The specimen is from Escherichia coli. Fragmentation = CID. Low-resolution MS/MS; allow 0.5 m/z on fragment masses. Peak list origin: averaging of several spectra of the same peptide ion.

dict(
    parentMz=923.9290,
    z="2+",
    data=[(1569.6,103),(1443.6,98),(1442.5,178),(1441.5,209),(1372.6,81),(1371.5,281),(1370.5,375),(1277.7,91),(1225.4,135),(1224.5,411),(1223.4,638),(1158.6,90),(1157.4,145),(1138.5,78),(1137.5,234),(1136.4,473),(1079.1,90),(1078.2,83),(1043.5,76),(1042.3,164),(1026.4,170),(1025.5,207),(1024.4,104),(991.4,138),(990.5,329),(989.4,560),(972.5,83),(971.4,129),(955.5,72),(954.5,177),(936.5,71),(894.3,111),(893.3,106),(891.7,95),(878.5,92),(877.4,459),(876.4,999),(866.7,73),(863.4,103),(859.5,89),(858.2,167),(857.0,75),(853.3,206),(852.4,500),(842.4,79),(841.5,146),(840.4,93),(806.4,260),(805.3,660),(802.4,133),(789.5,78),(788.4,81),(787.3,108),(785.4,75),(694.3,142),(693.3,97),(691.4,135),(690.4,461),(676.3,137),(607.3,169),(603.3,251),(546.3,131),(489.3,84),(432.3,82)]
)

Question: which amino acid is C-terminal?
R = arginine.

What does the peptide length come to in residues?
Peptide length = 17 residues.

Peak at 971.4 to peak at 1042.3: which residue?
The step is 70.9; alanine (A) has residue mass 71.0 and matches it.

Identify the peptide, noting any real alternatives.
#1 NYGAAFSFLADSGGWQR: very strong

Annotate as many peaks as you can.
y8	876.4
y7	805.3
y11	1223.4
y9	989.4
y10	1136.4
y6	690.4
y8 M+1	877.4
y11 M+1	1224.5
y12	1370.5
y9 M+1	990.5
y12 M+1	1371.5
y7 M+1	806.4
y5	603.3
y10 M+1	1137.5
y13	1441.5
y13 M+1	1442.5
b6-NH3	607.3
b8	858.2
b10	1042.3
b11	1157.4
b7-NH3	694.3
y6 M+1	691.4
y4	546.3
b9	971.4
y7-H2O	787.3
b10-H2O	1024.4
y15	1569.6
b7-H2O	693.3
b11 M+1	1158.6
y3	489.3
b9 M+1	972.5
b10 M+1	1043.5
y15(2+)	785.4
y16(2+)	866.7

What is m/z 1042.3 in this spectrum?
mz=1042.3; ion=b10; description=the first 10 residues (NYGAAFSFLA), charge 1+

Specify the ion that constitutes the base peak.
What appears at m/z 876.4 is y8, namely the last 8 residues (ADSGGWQR), charge 1+.